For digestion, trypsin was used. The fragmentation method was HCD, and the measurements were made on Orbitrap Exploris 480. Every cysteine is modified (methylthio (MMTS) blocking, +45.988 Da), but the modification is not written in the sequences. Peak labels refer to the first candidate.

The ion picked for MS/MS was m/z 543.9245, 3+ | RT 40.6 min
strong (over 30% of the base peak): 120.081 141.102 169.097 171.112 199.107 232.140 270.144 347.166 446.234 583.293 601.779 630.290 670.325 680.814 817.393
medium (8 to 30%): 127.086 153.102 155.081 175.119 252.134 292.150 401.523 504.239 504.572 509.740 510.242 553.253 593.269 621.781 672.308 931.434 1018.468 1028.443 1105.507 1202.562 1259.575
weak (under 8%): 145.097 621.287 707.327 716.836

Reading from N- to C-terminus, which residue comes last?
Arginine [R].

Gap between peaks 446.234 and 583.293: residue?
gap=137.059; residue=histidine (H); residue mass=137.059

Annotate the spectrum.
  175.119 y(1)
  232.140 y(2)
  347.166 y(3)
  446.234 y(4)
  583.293 y(5)
  292.150 y(5)^2
  670.325 y(6)
  817.393 y(7)
  931.434 y(8)
  1018.468 y(9)
  509.740 y(9)^2
  1105.507 y(10)
  553.253 y(10)^2
  1202.562 y(11)
  601.779 y(11)^2
  1259.575 y(12)
  630.290 y(12)^2
  680.814 y(13)^2
  510.242 y(15)^3
  199.107 b(2)
  270.144 b(3)
  593.269 y(11)-17^2
  621.287 y(12)-18^2
  621.781 y(12)-17^2
  707.327 y(14)-18^2
  252.134 b(3)-18
  171.112 a(2)
  127.086 int(GP-28)
  141.102 int(PA-28)
  155.081 int(GP)
  169.097 int(PA)
  120.081 F immonium

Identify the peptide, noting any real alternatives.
{"TPATGPSSNFSHVDGR": 0.99}